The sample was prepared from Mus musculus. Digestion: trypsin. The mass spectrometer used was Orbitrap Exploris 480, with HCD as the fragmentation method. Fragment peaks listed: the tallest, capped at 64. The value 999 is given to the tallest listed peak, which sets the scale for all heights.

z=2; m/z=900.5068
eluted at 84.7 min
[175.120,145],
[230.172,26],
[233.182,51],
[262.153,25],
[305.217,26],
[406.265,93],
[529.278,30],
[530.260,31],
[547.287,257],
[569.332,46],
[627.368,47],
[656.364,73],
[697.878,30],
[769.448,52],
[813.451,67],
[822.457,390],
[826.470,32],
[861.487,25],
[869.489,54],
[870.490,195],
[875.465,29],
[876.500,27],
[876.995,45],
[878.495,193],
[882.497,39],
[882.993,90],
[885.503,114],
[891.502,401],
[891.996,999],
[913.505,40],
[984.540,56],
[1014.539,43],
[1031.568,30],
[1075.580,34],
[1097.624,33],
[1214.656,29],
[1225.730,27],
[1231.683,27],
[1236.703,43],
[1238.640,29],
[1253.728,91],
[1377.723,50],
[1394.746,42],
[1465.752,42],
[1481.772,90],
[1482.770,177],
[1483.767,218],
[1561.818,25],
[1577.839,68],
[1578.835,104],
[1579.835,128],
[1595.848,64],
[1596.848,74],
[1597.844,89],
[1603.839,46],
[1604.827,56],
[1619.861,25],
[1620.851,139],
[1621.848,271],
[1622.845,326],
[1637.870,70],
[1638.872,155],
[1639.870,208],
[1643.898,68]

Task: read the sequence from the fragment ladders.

Precursor m/z = 900.5068, charge = 2+, neutral mass = 1798.999 Da.

y ions in order from the C-terminus, measured from water plus a proton (19.018):
y1 175.120: +156.102 = R
y2 262.153: +87.033 = S
y? 547.287: +285.134 = possibly E + R, or V + W
y? 1031.568: +484.281 = a stretch of undetermined residues
y? 1231.683: +200.115 = possibly L/I + S, or T + V
y? 1394.746: +163.063 = Y
From the last y ion to the whole peptide (MH+): 405.26 = T with the terminal +304.21

The b series is read from the N-terminus and starts from a proton (1.007):
b1 406.265: +405.258 = T with the terminal +304.21
b2 569.332: +163.067 = Y
b3 656.364: +87.032 = S
b4 769.448: +113.084 = L/I
b5 826.470: +57.022 = G
b6 913.505: +87.035 = S
b7 984.540: +71.035 = A
b8 1097.624: +113.084 = L/I
b9 1253.728: +156.104 = R

Combined: [TMTpro]-TYSLGSALR[285.134]SR. These steps give only the mass of each gap. Any L could be I.

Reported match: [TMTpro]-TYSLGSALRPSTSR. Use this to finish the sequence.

The gap of 285.134 is PST, calculated 285.132.
The peptide's calculated mass is 1798.986 Da.

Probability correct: 0.99
Assignments:
precursor-NH3^2+	892.00
precursor-H2O^2+	891.50
y5	547.29
y8-NH3	870.49
y1	175.12
a6	885.50
b1	406.27
b9	1253.73
b3	656.36
b13^2+	813.45
b7	984.54
b4	769.45
y13-NH3	1377.72
b9^2+	627.37
b2	569.33
y10-NH3	1014.54
b9-NH3	1236.70
y13	1394.75
b6	913.51
b8	1097.62
b5	826.47
y5-NH3	530.26
y13^2+	697.88
y10	1031.57
y5-H2O	529.28
y12-NH3	1214.66
y12	1231.68
a9	1225.73
tag ion	305.22
y2	262.15